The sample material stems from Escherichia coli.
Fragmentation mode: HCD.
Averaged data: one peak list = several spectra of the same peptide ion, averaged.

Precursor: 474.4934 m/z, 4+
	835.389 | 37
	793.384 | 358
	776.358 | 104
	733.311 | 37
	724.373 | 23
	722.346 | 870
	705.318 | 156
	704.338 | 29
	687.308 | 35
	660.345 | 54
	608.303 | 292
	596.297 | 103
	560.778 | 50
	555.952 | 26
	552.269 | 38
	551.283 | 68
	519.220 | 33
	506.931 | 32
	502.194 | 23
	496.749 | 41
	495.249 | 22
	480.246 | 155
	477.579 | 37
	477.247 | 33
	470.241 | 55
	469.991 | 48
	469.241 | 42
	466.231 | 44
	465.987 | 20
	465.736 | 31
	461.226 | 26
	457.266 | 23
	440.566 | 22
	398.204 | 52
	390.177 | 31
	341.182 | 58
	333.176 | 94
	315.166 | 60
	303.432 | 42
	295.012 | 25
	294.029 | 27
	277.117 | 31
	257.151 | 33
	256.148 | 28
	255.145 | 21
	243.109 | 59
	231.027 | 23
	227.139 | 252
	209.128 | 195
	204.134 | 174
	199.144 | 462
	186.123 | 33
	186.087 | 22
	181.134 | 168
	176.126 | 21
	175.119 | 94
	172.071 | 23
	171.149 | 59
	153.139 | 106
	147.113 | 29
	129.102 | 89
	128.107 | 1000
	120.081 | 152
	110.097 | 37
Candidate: QTFAQKAQAFEQDRAR
Confidence: good, 90%
Elemental formula: C81H127N27O26 | Calculated mass: 1893.9446 Da | Intensity explained: 12% | From protein: Chaperone protein Skp (skp, P0AEU7) | Residues: 92-107 | Order taken from the database: Q1-T2, F10-A15
Interpreted peaks: 120.081 imm(F), 175.119 y1+, 176.126 y1+ iso1, 440.566 y11+++, 461.226 y7++, 469.991 parent-H2O++++, 470.241 parent-NH3++++, 496.749 y8++, 506.931 y13+++, 555.952 y14+++, 560.778 y9++, 596.297 y10++, 660.345 y11++, 724.373 y12++